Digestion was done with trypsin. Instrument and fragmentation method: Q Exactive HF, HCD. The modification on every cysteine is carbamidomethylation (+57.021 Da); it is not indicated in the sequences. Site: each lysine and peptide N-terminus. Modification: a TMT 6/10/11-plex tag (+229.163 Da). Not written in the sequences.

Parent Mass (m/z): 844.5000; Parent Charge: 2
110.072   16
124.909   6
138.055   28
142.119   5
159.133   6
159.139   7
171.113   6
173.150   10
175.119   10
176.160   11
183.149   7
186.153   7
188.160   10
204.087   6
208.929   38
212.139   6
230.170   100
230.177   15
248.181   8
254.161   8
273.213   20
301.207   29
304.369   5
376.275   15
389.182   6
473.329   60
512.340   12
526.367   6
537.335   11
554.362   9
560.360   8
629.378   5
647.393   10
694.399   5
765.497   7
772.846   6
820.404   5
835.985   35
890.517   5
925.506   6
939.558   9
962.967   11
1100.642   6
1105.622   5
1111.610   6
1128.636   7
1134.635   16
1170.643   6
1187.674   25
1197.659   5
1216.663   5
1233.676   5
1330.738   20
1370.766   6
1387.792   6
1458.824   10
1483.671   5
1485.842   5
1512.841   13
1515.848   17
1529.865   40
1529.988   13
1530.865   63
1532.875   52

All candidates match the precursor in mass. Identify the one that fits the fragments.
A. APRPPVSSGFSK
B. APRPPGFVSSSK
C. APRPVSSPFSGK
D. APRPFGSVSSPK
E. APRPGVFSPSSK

D, APRPFGSVSSPK. The matched b and y ions number 6 for A, 6 for B, 6 for C, 11 for D and 7 for E.

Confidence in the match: 99%
Peak assignments: tag ion = 230.170; a1+ = 273.213; b1+ = 301.207; y1+ = 376.275; int. PFGS = 389.182; y2+ = 473.329; a3+ = 526.367; b3-NH3+ = 537.335; b3+ = 554.362; y3+ = 560.360; y4-H2O+ = 629.378; y4+ = 647.393; y11++ = 694.399; prec-NH3++ = 835.985; y7+ = 890.517; b7-NH3+ = 925.506; a9+ = 1100.642; b9-NH3+ = 1111.610; b9+ = 1128.636; y9+ = 1134.635; b10-H2O+ = 1197.659; y11-NH3+ = 1370.766; y11+ = 1387.792